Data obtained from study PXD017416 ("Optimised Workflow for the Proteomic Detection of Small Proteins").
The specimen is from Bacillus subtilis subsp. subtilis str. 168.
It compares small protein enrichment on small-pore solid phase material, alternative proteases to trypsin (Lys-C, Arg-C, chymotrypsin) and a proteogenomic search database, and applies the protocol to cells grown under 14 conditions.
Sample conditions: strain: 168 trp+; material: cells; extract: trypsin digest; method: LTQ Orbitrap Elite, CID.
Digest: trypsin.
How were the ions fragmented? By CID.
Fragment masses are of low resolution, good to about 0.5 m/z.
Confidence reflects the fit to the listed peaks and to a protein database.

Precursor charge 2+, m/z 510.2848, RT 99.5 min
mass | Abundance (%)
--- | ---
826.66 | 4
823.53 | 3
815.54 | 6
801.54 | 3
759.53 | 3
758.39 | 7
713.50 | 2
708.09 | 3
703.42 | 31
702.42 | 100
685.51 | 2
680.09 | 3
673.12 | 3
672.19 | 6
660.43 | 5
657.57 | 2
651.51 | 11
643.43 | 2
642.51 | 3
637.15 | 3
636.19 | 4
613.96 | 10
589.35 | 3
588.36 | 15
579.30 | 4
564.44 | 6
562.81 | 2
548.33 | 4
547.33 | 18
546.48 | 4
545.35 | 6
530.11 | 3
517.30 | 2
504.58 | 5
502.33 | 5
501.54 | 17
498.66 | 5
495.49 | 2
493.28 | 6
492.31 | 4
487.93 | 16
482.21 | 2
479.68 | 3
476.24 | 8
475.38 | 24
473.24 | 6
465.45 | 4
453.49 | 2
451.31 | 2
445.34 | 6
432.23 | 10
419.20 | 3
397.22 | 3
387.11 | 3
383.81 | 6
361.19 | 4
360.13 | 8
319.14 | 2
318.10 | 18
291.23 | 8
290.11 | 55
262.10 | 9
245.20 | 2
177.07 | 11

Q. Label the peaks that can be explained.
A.
| m/z | ion |
|---|---|
| 702.42 | y6 |
| 290.11 | a2 |
| 703.42 | y6 isotope |
| 475.38 | y4 |
| 318.10 | b2 |
| 501.54 | prec-H2O²⁺ |
| 588.36 | y5 |
| 177.07 | a1 |
| 432.23 | b3 |
| 262.10 | y2 |
| 476.24 | y4 isotope |
| 758.39 | b6 |
| 545.35 | b4 |
| 815.54 | y7 |
| 361.19 | y3 |
| 589.35 | y5 isotope |
| 759.53 | b6 isotope |
| 517.30 | a4 |
| 245.20 | y2-NH3 |

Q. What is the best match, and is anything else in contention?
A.
1. [Carbamidomethyl]-FLNINVSR (85%)

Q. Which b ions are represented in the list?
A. b2, b3, b4 and b6.

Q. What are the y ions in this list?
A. y2, y3, y4, y5, y6 and y7.